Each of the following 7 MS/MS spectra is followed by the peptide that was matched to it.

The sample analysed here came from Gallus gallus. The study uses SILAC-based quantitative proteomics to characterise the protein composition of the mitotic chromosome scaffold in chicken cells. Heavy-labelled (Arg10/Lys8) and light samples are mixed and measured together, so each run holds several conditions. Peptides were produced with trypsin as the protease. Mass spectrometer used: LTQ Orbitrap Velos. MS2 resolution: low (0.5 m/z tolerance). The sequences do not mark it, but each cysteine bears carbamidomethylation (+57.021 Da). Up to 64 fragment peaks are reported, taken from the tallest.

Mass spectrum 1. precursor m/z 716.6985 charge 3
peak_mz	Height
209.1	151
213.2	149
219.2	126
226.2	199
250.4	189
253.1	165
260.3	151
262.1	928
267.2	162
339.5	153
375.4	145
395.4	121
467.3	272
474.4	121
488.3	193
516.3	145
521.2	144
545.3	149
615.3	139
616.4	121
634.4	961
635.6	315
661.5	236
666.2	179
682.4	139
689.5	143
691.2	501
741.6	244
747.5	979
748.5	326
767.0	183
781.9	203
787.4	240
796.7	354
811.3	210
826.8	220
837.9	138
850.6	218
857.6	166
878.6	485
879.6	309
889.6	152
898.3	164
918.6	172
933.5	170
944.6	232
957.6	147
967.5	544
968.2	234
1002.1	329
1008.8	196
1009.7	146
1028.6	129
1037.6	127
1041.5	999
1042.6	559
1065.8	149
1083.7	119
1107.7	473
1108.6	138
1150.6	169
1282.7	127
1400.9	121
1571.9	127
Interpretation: NTSQVLLHDVYMLCVLDK 99%
Molecular formula: C94H154N24O29S2 | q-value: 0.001 | Residues the ladder does not order: N1-T2, S3-V10, D17-K18
Marked peaks: 262.1: y2+ | 375.4: y3+ | 474.4: y4+ | 634.4: y5+ | 747.5: y6+ | 878.6: y7+ | 1041.5: y8+ | 967.5: y16++ | 1107.7: b10+ | 635.6: b11++ | 837.9: b14++ | 850.6: y14-H2O++ | 1008.8: y17-H2O++ or b9+ | 748.5: y6+ 13C | 879.6: y7+ 13C | 1042.6: y8+ 13C | 1108.6: b10+ 13C

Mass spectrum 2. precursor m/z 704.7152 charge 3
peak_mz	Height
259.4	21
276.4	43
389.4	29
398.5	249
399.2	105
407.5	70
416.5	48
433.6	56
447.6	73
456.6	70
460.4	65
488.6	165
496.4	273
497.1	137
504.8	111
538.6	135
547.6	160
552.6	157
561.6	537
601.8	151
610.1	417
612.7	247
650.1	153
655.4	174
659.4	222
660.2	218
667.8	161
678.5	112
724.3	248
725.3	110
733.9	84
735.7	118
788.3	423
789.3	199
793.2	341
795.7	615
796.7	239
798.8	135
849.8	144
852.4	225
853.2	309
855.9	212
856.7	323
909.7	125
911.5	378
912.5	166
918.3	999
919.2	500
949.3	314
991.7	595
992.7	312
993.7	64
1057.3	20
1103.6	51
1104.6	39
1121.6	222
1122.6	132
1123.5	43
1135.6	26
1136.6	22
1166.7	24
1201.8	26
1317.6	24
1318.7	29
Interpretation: EGM(ox)FHHGVPIPVPPLEVLK 90%
Molecular formula: C99H154N24O25S | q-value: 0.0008 | Residues the ladder does not order: E1-V8, P9-I10, P13-L15, E16-K19
Marked peaks: 488.6: y4+ | 795.7: y7+ | 398.5: y7++ | 991.7: y9+ | 496.4: y9++ | 1201.8: y11+ | 601.8: y11++ | 911.5: b8+ | 456.6: b8++ | 1121.6: b10+ | 561.6: b10++ | 610.1: b11++ | 1317.6: b12+ | 659.4: b12++ | 1103.6: b10-H2O+ | 552.6: b10-H2O++ | 918.3: b17-H2O++ | 504.8: b9++ or b14+++ | 796.7: y7+ 13C | 912.5: b8+ 13C | 992.7: y9+ 13C | 1122.6: b10+ 13C

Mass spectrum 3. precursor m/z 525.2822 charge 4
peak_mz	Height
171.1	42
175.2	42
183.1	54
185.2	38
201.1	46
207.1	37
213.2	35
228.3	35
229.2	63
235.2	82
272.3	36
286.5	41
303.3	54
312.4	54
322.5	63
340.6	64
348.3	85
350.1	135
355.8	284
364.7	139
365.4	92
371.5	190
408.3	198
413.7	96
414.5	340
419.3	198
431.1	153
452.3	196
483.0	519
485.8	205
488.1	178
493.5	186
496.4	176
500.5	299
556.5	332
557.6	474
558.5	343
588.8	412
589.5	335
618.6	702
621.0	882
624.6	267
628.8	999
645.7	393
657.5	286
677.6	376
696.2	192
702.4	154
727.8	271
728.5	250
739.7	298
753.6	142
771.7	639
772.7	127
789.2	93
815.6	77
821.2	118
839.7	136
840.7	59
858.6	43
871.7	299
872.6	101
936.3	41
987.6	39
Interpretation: KVETVSTLEM(ox)HVATQRPR 99%
Molecular formula: C88H152N28O29S | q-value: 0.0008 | Residues the ladder does not order: K1-V2, S6-T7, H11-A13, Q15-R16
Marked peaks: 175.2: y1+ | 272.3: y2+ | 556.5: y4+ | 657.5: y5+ | 483.0: y8++ | 371.5: y9+++ | 621.0: y10++ | 677.6: y11++ | 771.7: y13++ | 821.2: y14++ | 871.7: y15++ | 936.3: y16++ | 624.6: y16+++ | 228.3: b2+ | 557.6: b5+ | 858.6: b8+ | 987.6: b9+ | 414.5: y10+++ or y7++

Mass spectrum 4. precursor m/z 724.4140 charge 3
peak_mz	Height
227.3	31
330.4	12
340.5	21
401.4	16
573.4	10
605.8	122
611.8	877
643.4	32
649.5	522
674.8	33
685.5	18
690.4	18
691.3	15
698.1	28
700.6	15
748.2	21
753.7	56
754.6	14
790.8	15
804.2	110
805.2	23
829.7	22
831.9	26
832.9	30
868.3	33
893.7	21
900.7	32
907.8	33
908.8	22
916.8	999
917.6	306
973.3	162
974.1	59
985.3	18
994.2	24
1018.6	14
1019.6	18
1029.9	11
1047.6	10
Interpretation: LLLPQTSAGNSETALSIISKK 90%
Molecular formula: C95H167N25O32 | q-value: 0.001 | Residues the ladder does not order: T6-A8, G9-K21
Marked peaks: 674.8: y13++ | 804.2: y16++ | 868.3: y17++ | 916.8: y18++ | 611.8: y18+++ | 973.3: y19++ | 649.5: y19+++ | 227.3: b2+ | 340.5: b3+ | 907.8: y18-H2O++

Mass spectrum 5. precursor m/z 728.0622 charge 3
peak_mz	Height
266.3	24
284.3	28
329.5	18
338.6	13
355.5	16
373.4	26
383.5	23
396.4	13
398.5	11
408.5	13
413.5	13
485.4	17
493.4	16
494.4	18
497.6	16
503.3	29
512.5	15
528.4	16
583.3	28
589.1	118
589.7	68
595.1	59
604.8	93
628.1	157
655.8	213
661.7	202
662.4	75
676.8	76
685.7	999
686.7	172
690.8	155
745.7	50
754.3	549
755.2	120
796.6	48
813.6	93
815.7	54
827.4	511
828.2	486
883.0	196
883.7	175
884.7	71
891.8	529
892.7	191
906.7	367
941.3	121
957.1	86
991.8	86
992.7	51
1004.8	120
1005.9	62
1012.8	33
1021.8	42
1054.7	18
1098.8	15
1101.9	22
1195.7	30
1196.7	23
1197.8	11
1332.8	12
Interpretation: LSTVQFHPSAQVVLTAGRDR 99%
Molecular formula: C95H156N30O29 | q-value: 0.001 | Residues the ladder does not order: F6-H7, P8-A16, G17-D19
Marked peaks: 503.3: y4+ | 685.7: y13++ | 827.4: y15++ | 891.8: y16++ | 941.3: y17++ | 991.8: y18++ | 661.7: y18+++ | 690.8: y19+++ | 813.6: b7+ | 1004.8: b19++ | 628.1: y12-H2O++ or y17+++ | 754.3: y14++ or b14++

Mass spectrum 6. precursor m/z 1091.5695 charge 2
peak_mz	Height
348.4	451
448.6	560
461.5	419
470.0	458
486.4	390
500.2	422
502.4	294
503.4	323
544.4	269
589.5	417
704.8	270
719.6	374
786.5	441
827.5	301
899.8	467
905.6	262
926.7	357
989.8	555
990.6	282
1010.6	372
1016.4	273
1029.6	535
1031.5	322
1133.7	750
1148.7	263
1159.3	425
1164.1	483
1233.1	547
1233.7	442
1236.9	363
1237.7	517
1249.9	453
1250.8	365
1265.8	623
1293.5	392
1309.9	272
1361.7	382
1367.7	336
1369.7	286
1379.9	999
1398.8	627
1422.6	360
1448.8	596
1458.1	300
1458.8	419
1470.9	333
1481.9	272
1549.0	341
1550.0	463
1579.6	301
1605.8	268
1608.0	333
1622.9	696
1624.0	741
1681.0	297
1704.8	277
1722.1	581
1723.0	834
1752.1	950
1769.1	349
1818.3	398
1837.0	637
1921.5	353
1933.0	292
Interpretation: NLGFAMGIEFREGSLVINSK 90%
Molecular formula: C97H156N26O29S | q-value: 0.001 | Residues the ladder does not order: N1-A5, G7-E9, F10-R11, E12-L15, N18-K20
Marked peaks: 348.4: y3+ | 461.5: y4+ | 1249.9: y11+ | 1549.0: y14+ | 503.4: b5+ | 1236.9: b11+ | 1622.9: b15+ | 1722.1: b16+ | 486.4: b5-NH3+ | 786.5: b8-H2O+ | 1605.8: b15-NH3+ | 1704.8: b16-NH3+ | 905.6: a9+ | 1481.9: a14+ | 1250.8: y11+ 13C | 1624.0: b15+ 13C

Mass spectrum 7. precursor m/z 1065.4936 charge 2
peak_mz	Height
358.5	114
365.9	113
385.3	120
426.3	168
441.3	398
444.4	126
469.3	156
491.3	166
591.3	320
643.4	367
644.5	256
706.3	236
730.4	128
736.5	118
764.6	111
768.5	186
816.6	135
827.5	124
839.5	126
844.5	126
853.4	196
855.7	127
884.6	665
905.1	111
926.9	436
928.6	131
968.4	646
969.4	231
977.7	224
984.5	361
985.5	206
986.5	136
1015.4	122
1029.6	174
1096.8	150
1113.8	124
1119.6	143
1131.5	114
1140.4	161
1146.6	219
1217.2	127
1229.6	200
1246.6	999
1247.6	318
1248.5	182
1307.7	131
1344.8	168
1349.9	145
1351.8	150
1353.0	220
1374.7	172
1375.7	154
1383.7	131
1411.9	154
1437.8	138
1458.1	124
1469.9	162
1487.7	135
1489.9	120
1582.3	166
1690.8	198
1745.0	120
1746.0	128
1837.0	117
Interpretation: YDGFRESEFDKLSDFFK 99%
Molecular formula: C99H136N22O31 | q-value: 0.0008 | Residues the ladder does not order: Y1-D2, G3-E6, S7-E8, S13-D14, F16-K17
Marked peaks: 441.3: y3+ | 643.4: y5+ | 884.6: y7+ | 1146.6: y9+ | 926.9: y15++ | 768.5: b6+ | 984.5: b8+ | 1131.5: b9+ | 1246.6: b10+ | 1374.7: b11+ | 1487.7: b12+ | 1837.0: b15+ | 1229.6: b10-NH3+ | 1469.9: b12-H2O+ | 827.5: a7+ | 985.5: b8+ 13C | 1247.6: b10+ 13C | 1375.7: b11+ 13C